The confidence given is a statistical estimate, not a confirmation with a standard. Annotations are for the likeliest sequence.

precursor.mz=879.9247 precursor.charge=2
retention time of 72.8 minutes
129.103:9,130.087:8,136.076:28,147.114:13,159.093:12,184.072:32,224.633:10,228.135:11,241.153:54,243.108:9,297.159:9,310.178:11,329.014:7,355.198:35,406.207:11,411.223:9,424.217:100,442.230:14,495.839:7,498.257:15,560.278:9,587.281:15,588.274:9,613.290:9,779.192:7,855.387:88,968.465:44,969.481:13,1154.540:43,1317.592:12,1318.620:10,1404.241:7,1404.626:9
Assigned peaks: 129.103 y1-H2O+, 130.087 y1-NH3+, 136.076 immonium Y, 147.114 y1+, 159.093 immonium W, 228.135 internal LN, 241.153 b2+, 243.108 internal NQ, 310.178 y2+, 355.198 b3+, 411.223 y3+, 424.217 b4-H2O+, 442.230 b4+, 498.257 y4+, 587.281 b5-H2O+, 588.274 b5-NH3+, 613.290 y5+, 855.387 y7+, 968.465 y8+, 1154.540 y9+, 1317.592 y10+, 1404.626 y11+
First choice: [+27.9949]-VLNSYWINQDSTYK, probability 90%
PTMs: formylation on the N-terminus; Chemical formula: C80H115N19O26; Precursor mass error: +5.0 ppm; Bonds covered: 11 of 13; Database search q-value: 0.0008; Protein match: Ribosomal protein L15 (SMACR_02458, A0A8S8ZS62); Location: 115-128; Taxon: Sordaria macrospora; Neutral mass: 1757.835 Da

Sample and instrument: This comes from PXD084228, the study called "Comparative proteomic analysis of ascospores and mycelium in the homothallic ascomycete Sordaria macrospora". The biological material was derived from Sordaria macrospora. Recorded for this sample: genotype: wild type; medium: SWG medium. The peptides result from digestion with trypsin. Spectra were acquired by HCD fragmentation; the instrument was Q Exactive HF.